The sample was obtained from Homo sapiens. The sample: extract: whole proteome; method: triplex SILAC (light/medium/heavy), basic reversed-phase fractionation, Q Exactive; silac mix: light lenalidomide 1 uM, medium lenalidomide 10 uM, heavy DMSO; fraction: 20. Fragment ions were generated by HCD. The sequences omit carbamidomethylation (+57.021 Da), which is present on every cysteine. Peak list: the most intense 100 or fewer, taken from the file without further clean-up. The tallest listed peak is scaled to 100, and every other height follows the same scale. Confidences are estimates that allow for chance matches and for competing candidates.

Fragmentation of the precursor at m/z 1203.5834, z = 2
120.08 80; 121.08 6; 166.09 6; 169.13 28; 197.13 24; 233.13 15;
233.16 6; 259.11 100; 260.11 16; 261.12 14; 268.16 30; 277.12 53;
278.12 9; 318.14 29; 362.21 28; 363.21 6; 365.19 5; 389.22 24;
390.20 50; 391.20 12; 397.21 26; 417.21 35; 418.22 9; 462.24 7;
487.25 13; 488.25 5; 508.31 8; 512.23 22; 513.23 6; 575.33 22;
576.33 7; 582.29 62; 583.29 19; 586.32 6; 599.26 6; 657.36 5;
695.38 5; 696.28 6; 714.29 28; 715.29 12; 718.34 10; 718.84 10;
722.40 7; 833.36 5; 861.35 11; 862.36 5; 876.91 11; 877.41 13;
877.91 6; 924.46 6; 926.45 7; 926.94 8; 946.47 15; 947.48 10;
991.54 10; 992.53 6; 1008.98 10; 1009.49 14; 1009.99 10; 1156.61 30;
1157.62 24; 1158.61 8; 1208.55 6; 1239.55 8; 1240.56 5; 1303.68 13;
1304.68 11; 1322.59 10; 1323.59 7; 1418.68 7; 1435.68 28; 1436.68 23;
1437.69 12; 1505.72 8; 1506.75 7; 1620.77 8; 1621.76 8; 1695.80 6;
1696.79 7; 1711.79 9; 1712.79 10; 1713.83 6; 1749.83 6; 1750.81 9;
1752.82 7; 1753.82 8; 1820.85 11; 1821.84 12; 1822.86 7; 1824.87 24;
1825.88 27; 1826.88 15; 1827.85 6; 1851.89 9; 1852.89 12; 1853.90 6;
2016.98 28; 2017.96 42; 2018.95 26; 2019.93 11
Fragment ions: 166.09 (y(1) +F), 582.29 (y(5)), 695.38 (y(6) +L), 946.47 (y(8) +HN), 1156.61 (y(10) +PI), 1303.68 (y(11) +F), 1505.72 (y(13) +SD), 1620.77 (y(14) +D), 1820.85 (y(16) +AE), 1008.98 (y(18)(2+) +PV), 277.12 (b(2) +[+42.0106]-SF), 390.20 (b(3) +I), 487.25 (b(4) +P), 586.32 (b(5) +V), 657.36 (b(6) +A), 1711.79 (b(15)), 1824.87 (b(16) +L), 259.11 (b(2)-H2O), 362.21 (a(3)), 169.13 (internal-PV-CO), 197.13 (internal-PV), 233.13 (internal-PY-CO), 261.12 (internal-PY), 268.16 (internal-PVA), 318.14 (internal-PYG), 365.19 (internal-IHN), 397.21 (internal-PVAE), 417.21 (internal-PYGV), 462.24 (internal-PIHN), 512.23 (internal-PVAED), 575.33 (internal-PIHNL), 599.26 (internal-PVAEDS), 120.08 (immonium F), 121.08 (immonium F iso1), 260.11 (b(2)-H2O iso1), 278.12 (b(2) iso1), 363.21 (a(3) iso1), 391.20 (b(3) iso1), 418.22 (internal-PYGV iso1), 488.25 (b(4) iso1), 513.23 (internal-PVAED iso1), 576.33 (internal-PIHNL iso1), 583.29 (y(5) iso1), 947.48 (y(8) iso1), 1009.49 (y(18)(2+) iso1), 1009.99 (y(18)(2+) iso2), 1157.62 (y(10) iso1), 1304.68 (y(11) iso1), 1621.76 (y(14) iso1), 1712.79 (b(15) iso1), 1821.84 (y(16) iso1), 1825.88 (b(16) iso1), 1826.88 (b(16) iso2)
Assignment: [+42.0106]-SFIPVAEDSDFPIHNLPYGVF
Match confidence: high
Theoretical neutral mass: 2405.1580 Da
Error: -2.4 ppm
Explained intensity: 67%
Protein's organism: Homo sapiens
Order not shown by the fragments: S1-F2, S9-D10, P12-I13, H14-N15, P17-V20